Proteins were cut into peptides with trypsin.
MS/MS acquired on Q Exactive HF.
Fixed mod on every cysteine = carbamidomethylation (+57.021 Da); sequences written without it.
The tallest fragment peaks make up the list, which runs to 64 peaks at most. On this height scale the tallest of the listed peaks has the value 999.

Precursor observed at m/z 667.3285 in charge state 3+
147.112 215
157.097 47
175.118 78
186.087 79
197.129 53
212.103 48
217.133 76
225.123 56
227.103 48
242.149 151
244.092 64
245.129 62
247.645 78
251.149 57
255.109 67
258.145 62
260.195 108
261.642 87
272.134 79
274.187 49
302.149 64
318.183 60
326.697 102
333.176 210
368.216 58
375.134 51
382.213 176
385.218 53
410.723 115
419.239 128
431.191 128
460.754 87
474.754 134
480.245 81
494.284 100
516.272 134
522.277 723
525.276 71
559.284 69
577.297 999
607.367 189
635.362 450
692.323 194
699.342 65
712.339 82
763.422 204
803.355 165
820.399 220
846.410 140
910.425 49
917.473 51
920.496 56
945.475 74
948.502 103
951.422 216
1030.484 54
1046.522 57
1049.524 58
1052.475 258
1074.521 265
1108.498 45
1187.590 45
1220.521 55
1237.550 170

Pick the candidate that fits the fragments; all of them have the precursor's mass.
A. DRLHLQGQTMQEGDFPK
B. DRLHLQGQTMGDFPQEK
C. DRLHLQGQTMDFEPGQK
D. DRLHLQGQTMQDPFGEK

DRLHLQGQTMQDPFGEK, listed as D. Matching the b and y ions to the spectrum gives 18 for A, 17 for B, 17 for C and 21 for D.

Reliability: firm
Fragment annotation:
mz,ion
147.112,y1
186.087,int QG
217.133,int PF-CO
242.149,int LQ
244.092,int QD
245.129,int PF
251.149,int LH
255.109,b2-NH3
258.145,y2-H2O
261.642,b4++
272.134,b2
302.149,int PFG
318.183,b5++
333.176,y3
375.134,int MQD
382.213,b6++
385.218,b3
410.723,b7++
431.191,int PFGE
474.754,b8++
480.245,y4
494.284,a4
516.272,b9-H2O++
522.277,b4
525.276,b9++
559.284,y5-H2O
577.297,y5
607.367,a5
635.362,b5
692.323,y6
712.339,b12++
763.422,b6
803.355,y7-NH3
948.502,b8
951.422,y8
1052.475,y9
1220.521,y11-NH3
1237.550,y11